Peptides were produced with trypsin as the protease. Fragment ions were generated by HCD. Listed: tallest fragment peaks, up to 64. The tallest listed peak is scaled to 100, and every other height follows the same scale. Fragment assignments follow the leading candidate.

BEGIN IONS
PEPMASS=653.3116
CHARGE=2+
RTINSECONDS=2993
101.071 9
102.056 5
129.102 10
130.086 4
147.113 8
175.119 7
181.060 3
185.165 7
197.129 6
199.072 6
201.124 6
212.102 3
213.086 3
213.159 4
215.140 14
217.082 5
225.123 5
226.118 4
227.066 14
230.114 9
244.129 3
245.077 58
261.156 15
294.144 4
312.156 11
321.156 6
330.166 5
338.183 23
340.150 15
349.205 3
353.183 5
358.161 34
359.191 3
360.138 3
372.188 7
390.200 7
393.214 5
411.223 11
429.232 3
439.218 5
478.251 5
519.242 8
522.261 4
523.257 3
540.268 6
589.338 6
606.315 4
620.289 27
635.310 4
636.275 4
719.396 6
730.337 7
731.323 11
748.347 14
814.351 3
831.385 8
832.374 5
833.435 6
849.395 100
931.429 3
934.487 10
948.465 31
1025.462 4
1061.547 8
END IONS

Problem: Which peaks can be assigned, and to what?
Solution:
147.113,y_1
261.156,y_2
390.200,y_3
519.242,y_4
620.289,y_5
748.347,y_6
849.395,y_7
948.465,y_8
1061.547,y_9
245.077,b_2
358.161,b_3
129.102,y_1-H2O
130.086,y_1-NH3
244.129,y_2-NH3
372.188,y_3-H2O
730.337,y_6-H2O
731.323,y_6-NH3
831.385,y_7-H2O
832.374,y_7-NH3
931.429,y_8-NH3
227.066,b_2-H2O
340.150,b_3-H2O
439.218,b_4-H2O
540.268,b_5-H2O
102.056,a_1
217.082,a_2
330.166,a_3
185.165,internal-LV-CO
201.124,internal-VT
212.102,internal-TQ-H2O
213.159,internal-LV
230.114,internal-TQ
360.138,internal-TEE
429.232,internal-DLVT
101.071,immonium Q

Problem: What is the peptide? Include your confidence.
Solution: EDLVTQTEENK
Match probability: 99%
Close rivals: none

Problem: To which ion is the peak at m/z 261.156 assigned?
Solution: The peak at m/z 261.156 is the ion y_2, which here means the last 2 residues (NK), charge 1+.